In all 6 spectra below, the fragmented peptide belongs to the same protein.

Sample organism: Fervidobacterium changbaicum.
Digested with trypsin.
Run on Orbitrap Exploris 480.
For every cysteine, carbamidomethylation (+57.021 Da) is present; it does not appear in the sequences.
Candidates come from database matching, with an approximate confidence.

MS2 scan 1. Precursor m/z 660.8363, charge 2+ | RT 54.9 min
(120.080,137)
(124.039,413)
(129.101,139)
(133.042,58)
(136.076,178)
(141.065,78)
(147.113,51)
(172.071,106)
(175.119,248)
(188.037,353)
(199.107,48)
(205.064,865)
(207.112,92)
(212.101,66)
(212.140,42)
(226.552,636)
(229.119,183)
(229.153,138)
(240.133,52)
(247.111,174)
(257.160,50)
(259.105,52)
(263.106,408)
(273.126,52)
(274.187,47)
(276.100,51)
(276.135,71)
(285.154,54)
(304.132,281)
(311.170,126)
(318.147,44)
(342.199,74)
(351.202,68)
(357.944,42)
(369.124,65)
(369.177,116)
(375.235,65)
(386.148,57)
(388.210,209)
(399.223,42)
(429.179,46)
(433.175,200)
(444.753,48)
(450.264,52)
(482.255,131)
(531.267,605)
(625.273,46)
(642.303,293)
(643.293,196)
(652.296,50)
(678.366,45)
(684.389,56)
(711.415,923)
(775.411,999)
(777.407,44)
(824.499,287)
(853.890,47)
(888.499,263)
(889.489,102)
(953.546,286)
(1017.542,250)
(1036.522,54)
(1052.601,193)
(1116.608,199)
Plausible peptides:
* GM(+15.99)VELPM(+15.99)GVTVR	confident
Fragment assignments:
141.065,b2-CH4SO
175.119,y1
205.064,b2
240.133,b3-CH4SO
257.160,y2-NH3
274.187,y2
276.135,a3
304.132,b3
369.177,b4-CH4SO
375.235,y3
388.210,y7²⁺
433.175,b4
444.753,y8²⁺
678.366,y6
711.415,y7-CH4SO
775.411,y7
824.499,y8-CH4SO
888.499,y8
953.546,y9-CH4SO
1017.542,y9
1116.608,y10

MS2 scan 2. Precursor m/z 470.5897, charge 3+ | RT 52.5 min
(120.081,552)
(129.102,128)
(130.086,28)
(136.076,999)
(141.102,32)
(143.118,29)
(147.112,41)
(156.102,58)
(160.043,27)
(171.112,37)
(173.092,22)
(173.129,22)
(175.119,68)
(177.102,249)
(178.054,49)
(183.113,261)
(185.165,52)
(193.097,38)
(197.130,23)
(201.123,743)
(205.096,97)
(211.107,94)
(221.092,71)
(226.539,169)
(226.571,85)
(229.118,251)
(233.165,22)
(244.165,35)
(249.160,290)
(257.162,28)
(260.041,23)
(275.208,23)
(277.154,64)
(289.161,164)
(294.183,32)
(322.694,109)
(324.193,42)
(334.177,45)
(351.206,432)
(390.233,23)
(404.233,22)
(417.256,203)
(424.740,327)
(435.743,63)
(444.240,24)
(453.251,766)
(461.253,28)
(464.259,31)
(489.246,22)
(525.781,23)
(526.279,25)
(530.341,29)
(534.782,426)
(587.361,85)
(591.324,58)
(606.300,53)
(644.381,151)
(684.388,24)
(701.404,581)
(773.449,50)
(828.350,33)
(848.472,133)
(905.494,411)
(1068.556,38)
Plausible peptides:
* EVLYGFGGGIKGGR	confident
Fragment assignments:
120.081,imm. F
136.076,imm. Y
143.118,GI-CO internal
171.112,GI internal
175.119,y1
177.102,GF-CO internal
193.097,YG-CO internal
201.123,a2
205.096,GF internal
211.107,b2-H2O
221.092,YG internal
229.118,b2
249.160,LY-CO internal
257.162,y5-NH3²⁺
277.154,LY internal
289.161,y3
294.183,y6²⁺
322.694,y7²⁺
324.193,b3-H2O
334.177,LYG internal
351.206,y8²⁺
417.256,y4
424.740,y9²⁺
453.251,y10²⁺
530.341,y5
534.782,y11²⁺
587.361,y6
591.324,y12²⁺
644.381,y7
701.404,y8
848.472,y9
905.494,y10
1068.556,y11

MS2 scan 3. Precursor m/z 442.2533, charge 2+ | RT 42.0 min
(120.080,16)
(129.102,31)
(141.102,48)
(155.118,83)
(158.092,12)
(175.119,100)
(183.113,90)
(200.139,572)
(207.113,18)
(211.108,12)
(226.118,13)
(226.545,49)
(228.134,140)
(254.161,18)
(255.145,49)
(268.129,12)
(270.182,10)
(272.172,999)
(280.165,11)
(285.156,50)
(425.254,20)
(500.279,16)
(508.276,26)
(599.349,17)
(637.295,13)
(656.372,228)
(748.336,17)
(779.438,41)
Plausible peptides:
* NIGVIDPR	confident
Fragment assignments:
158.092,y1-NH3
175.119,y1
200.139,a2
211.108,b2-NH3
228.134,b2
254.161,y2-H2O
255.145,y2-NH3
268.129,b3-NH3
270.182,IGV internal
272.172,y2
285.156,b3
500.279,y4
599.349,y5
656.372,y6

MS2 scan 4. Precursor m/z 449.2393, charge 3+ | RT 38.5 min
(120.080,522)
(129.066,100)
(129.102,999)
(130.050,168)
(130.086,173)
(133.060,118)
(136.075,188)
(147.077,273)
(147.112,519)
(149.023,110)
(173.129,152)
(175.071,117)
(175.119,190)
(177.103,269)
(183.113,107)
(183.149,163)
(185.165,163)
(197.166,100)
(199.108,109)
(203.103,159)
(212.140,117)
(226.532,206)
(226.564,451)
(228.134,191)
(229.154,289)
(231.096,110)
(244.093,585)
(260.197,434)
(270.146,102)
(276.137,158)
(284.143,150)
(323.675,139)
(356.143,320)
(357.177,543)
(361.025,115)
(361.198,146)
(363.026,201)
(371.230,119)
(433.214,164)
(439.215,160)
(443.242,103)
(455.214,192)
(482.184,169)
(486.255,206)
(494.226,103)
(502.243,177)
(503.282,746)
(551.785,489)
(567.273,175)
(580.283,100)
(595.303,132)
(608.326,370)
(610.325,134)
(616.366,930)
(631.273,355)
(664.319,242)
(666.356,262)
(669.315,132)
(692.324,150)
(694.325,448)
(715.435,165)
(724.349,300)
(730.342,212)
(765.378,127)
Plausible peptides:
* M(+15.99)KPEEVINEIK	confident
Fragment assignments:
129.102,y1-H2O
130.086,y1-NH3
147.112,y1
212.140,b2-CH4SO
260.197,y2
276.137,b2
356.143,PEE internal
357.177,INE internal
371.230,y3-H2O
455.214,PEEV internal
486.255,y4-NH3
503.282,y4
567.273,b5-CH4SO
616.366,y5
631.273,b5
715.435,y6
730.342,b6

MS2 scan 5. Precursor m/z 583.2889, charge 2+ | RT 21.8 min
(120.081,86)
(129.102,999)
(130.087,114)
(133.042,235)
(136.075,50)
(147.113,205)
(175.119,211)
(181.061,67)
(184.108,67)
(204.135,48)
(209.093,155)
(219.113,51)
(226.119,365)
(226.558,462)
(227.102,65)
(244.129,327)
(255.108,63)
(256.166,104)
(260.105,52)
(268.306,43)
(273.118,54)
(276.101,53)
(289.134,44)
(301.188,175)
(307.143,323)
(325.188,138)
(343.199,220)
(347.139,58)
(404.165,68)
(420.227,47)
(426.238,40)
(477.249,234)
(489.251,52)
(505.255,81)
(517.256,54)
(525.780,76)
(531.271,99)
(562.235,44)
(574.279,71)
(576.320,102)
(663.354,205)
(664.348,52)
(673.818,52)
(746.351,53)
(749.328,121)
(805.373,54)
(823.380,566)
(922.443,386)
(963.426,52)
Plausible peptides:
* DKVCSVGLCK	confident
Fragment assignments:
129.102,y1-H2O
130.087,y1-NH3
133.042,imm. C(cam)
147.113,y1
226.119,b2-H2O
227.102,b2-NH3
244.129,b2
260.105,VC internal
289.134,y2-H2O
307.143,y2
325.188,b3-H2O
343.199,b3
347.139,VCS internal
420.227,y3
477.249,y4
517.256,y9-NH3²⁺
525.780,y9²⁺
574.279,p-H2O²⁺
576.320,y5
663.354,y6
746.351,b7
805.373,y7-H2O
823.380,y7
922.443,y8

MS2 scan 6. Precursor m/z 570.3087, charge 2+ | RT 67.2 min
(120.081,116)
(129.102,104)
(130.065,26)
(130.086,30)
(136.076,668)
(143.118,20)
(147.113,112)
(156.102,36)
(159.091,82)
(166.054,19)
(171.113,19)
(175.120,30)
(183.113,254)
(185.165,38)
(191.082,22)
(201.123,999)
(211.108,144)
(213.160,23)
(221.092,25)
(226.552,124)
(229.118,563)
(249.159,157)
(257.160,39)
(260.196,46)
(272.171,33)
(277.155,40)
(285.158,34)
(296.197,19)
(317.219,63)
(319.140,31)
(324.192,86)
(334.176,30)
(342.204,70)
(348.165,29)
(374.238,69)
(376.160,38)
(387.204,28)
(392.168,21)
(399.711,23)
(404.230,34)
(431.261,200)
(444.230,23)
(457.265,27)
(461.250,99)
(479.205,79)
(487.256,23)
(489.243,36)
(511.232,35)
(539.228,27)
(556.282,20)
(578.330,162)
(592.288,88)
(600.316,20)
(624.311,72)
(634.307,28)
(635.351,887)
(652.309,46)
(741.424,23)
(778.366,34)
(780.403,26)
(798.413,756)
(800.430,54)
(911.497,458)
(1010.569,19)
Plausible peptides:
* EVLYGFGGGIK	confident
Fragment assignments:
120.081,imm. F
129.102,y1-H2O
130.086,y1-NH3
136.076,imm. Y
143.118,GI-CO internal
147.113,y1
171.113,GI internal
185.165,VL-CO internal
201.123,a2
211.108,b2-H2O
213.160,VL internal
221.092,YG internal
229.118,b2
249.159,LY-CO internal
260.196,y2
277.155,LY internal
285.158,GGGI internal
317.219,y3
319.140,GFGG internal
324.192,b3-H2O
334.176,LYG internal
342.204,b3
374.238,y4
399.711,y8²⁺
431.261,y5
487.256,b4-H2O
578.330,y6
635.351,y7
798.413,y8
911.497,y9
1010.569,y10

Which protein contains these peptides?
NADH-quinone oxidoreductase subunit NuoF (CBS1_03025, A0ABX5QR58).

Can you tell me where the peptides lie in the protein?
NIGVIDPR (113-120), MKPEEVINEIK (140-150), GMVELPMGVTVR (354-365), EVLYGFGGGIK (366-376), EVLYGFGGGIKGGR (366-379), DKVCSVGLCK (518-527).

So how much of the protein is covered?
10% (55 of 537 residues).